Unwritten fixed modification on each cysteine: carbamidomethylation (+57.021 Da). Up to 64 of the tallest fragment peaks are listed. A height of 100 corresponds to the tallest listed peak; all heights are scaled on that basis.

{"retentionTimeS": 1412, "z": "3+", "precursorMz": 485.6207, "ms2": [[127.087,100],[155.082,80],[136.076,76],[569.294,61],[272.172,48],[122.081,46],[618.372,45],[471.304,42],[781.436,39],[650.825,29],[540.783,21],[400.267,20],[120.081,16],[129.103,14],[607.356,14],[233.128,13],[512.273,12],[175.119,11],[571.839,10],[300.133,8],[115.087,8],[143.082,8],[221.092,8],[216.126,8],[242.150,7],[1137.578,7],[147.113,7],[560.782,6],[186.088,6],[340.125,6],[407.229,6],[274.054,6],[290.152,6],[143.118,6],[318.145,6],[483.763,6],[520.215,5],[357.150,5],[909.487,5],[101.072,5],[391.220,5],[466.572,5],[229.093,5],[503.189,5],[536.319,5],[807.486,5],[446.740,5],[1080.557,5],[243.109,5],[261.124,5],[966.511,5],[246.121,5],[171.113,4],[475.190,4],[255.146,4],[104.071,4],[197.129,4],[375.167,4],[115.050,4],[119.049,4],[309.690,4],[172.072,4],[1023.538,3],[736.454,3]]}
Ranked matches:
- AAVAAAAPR(+28.03)AVAPYK [65%]
Peak identities: a2 = 115.087, y1-H2O = 129.103, Imm-Y = 136.076, b2 = 143.082, y1 = 147.113, b3 = 242.150, y3 = 407.229, y10²⁺ = 536.319, y11²⁺ = 571.839, y12²⁺ = 607.356, b9 = 807.486

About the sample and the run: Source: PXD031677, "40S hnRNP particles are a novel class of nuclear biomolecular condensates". The sample comes from Homo sapiens. The protease here was trypsin.